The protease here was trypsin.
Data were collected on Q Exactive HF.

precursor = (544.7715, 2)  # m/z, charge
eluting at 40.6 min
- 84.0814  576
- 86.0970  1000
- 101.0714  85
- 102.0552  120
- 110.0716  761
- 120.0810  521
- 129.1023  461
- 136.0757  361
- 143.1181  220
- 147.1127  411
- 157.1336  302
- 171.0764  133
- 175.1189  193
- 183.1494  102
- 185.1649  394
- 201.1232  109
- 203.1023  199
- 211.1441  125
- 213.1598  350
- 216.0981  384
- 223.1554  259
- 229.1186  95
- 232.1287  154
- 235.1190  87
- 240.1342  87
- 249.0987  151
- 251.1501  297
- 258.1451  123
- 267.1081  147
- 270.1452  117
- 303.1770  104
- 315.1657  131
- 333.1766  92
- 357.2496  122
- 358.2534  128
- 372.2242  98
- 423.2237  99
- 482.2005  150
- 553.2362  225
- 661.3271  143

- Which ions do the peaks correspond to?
  84.0814: immonium K-NH3, 86.0970: immonium L/I, 102.0552: a1, 110.0716: immonium H, 120.0810: immonium F, 129.1023: y1-H2O, 147.1127: y1, 216.0981: int(SGA), 249.0987: b2-H2O, 258.1451: y2-H2O, 267.1081: b2, 423.2237: y3, 482.2005: b5, 553.2362: b6

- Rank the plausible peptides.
  1. (+42.01)-SHSGAAIFEK (0.99)

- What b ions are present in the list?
  b2, b5 and b6.